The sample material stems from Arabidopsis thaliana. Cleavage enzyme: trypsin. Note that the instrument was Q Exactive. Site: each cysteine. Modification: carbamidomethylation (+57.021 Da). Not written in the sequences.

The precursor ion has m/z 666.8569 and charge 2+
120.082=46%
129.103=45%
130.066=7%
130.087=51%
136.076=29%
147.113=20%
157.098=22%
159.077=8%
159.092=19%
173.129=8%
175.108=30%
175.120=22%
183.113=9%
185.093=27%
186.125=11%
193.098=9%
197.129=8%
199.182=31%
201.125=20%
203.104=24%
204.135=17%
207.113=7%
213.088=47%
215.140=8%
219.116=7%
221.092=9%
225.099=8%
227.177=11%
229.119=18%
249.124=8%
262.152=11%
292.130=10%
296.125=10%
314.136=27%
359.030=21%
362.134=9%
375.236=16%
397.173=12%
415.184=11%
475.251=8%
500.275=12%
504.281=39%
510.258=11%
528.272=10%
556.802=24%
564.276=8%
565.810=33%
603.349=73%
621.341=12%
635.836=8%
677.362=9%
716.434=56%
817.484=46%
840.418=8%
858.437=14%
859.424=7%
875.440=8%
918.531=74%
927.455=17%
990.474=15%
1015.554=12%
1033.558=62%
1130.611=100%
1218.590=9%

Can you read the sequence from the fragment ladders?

Neutral precursor mass: 1331.699 Da, from m/z 666.8569 at charge 2+.

The y-ion series, read from the C-terminus, with a start of 19.018 (water plus a proton):
y1 175.120: +156.102 = R
y2 262.152: +87.032 = S
y3 375.236: +113.084 = L/I
y4 504.281: +129.045 = E
y5 603.349: +99.068 = V
y6 716.434: +113.085 = L/I
y7 817.484: +101.050 = T
y8 918.531: +101.047 = T
y9 1033.558: +115.027 = D
y10 1130.611: +97.053 = P
The whole peptide (MH+) lies 202.10 above the last y ion, matching a gap that fits A + M, or T + T (order open)

b-ion series, N-terminus onward, starting at 1.007 (a proton):
b2 203.104: +202.097 = a gap that fits A + M, or T + T (order open)
b4 415.184: +212.080 = a gap that fits D + P (order open)

Result: [gap 202.097]PDTTLVELSR, incomplete where a mass is shown. Mass does not tell L from I, so L stands for either.

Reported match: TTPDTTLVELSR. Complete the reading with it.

Gap 202.097 -> TT (202.095)
The peptide's calculated mass is 1331.693 Da.

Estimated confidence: 99%
Peaks accounted for: 173.129 (LS-CO internal) | 175.108 (a2) | 175.120 (y1) | 183.113 (LS-H2O internal) | 185.093 (b2-H2O) | 197.129 (TL-H2O internal) | 201.125 (LS internal) | 203.104 (b2) | 213.088 (PD internal) | 215.140 (TL internal) | 229.119 (VE internal) | 262.152 (y2) | 296.125 (TPD-H2O internal) | 314.136 (TPD internal) | 375.236 (y3) | 397.173 (b4-H2O) | 415.184 (b4) | 504.281 (y4) | 528.272 (PDTTL internal) | 556.802 (y10-H2O(2+)) | 565.810 (y10(2+)) | 603.349 (y5) | 716.434 (y6) | 817.484 (y7) | 918.531 (y8) | 1015.554 (y9-H2O) | 1033.558 (y9) | 1130.611 (y10)